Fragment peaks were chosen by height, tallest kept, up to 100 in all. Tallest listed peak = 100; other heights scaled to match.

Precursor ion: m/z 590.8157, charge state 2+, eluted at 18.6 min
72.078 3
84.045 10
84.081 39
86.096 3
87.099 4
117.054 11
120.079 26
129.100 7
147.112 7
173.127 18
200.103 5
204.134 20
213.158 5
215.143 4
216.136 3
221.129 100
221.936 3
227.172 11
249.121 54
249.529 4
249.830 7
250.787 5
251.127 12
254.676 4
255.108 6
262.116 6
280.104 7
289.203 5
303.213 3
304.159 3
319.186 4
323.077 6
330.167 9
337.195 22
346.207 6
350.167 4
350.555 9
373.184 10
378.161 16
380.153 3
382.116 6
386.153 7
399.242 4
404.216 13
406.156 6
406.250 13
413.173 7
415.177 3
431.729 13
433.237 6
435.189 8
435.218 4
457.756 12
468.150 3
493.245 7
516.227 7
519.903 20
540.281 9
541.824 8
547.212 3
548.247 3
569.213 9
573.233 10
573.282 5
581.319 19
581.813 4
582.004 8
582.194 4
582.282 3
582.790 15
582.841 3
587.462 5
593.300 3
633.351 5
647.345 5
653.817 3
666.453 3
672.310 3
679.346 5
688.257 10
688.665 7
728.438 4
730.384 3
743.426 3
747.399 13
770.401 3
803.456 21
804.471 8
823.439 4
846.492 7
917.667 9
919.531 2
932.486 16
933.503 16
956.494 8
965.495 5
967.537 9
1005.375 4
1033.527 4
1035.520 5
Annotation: immonium E-H2O = 84.045 | immonium K-NH3 = 84.081 | immonium L/I = 86.096 | immonium F = 120.079 | y1-H2O = 129.100 | y1 = 147.112 | a2 = 221.129 | b2 = 249.121 | y3 = 346.207 | a3 = 350.167 | b3 = 378.161 | y4 = 433.237 | b4 = 435.189 | y9-H2O^2+ = 457.756 | y10^2+ = 540.281 | parent-H2O^2+ = 581.813 | y6 = 633.351 | y7-H2O = 728.438 | b7-H2O = 730.384 | y8 = 803.456 | y9 = 932.486
Match: TFEGLSLSQAK (99%)
Modified residues: none
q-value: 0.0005
Source protein: Radial spoke head protein 9 homolog (RSPH9, A0A9L0TK33)
Protein positions: 172-182
Taxon: Equus caballus
Precursor neutral mass: 1179.617 Da
Order taken from the database: S6-L7, Q9-A10

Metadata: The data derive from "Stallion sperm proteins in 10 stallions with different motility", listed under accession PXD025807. Taxon: Equus caballus. Conditions of this sample: material: spermatozoa; method: reversed-phase UHPLC, positive ESI, Q-TOF, auto MS/MS, label-free. Protein cleavage by trypsin. Fragmentation: CID.